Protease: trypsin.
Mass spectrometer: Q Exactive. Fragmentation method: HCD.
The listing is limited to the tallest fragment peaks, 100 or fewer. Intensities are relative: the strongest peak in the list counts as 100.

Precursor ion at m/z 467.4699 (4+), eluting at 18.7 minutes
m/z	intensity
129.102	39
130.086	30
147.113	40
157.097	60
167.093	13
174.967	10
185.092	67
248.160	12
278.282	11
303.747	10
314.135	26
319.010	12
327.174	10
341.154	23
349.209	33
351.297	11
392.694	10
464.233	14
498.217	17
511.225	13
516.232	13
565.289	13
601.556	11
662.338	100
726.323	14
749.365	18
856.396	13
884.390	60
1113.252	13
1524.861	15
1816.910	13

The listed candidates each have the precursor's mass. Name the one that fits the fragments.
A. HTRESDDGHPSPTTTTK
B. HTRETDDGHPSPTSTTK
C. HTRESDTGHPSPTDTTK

It is C, HTRESDTGHPSPTDTTK. Matching the b and y ions to the spectrum gives 4 for A, 3 for B and 11 for C.

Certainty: confident
Peak labels: y1-18 (129.102), y1-17 (130.086), y1 (147.113), int(PS-28) (157.097), int(PS) (185.092), y2 (248.160), int(PTD) (314.135), b9^3 (341.154), y3 (349.209), y4 (464.233), int(PSPTD) (498.217), b9^2 (511.225), int(PTDTT) (516.232), y5 (565.289), y6 (662.338), b6 (726.323), y7 (749.365), y16-18^2 (856.396), b8 (884.390)